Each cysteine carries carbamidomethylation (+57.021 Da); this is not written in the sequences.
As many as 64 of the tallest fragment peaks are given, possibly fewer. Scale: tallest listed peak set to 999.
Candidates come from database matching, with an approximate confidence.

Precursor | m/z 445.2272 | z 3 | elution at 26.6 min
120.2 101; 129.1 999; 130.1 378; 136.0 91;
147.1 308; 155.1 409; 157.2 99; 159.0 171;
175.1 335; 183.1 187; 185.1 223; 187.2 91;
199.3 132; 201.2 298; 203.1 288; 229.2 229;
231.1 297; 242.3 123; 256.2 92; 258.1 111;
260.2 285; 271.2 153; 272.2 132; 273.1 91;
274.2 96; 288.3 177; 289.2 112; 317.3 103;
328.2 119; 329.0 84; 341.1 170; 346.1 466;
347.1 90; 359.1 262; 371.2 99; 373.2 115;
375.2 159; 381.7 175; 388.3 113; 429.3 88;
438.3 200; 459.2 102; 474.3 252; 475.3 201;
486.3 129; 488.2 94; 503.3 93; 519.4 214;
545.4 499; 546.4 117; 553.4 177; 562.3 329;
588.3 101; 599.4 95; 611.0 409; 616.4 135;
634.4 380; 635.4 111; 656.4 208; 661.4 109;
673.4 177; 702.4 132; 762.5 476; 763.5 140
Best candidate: LDDDIKDMQLK (confidence 99%)
Chemical formula: C56H96N14O21S | Theoretical neutral mass: 1332.6595 Da | Precursor error: +0.2 ppm | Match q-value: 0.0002 | From protein: Outer membrane protein A (ompA, P57414) | Protein positions: 251-261
Fragment ions: 147.1 y1; 260.2 y2; 388.3 y3; 519.4 y4; 634.4 y5; 762.5 y6; 381.7 y6²⁺; 438.3 y7²⁺; 553.4 y9²⁺; 611.0 y10²⁺; 229.2 b2; 459.2 b4; 129.1 y1-H2O; 242.3 y2-H2O; 371.2 y3-NH3; 201.2 a2; 635.4 y5 iso1; 763.5 y6 iso1

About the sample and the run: The analysed material came from Buchnera aphidicola str. APS (Acyrthosiphon pisum). Digested with trypsin. Acquired on Orbitrap Fusion. Fragment tolerance: 0.5 m/z.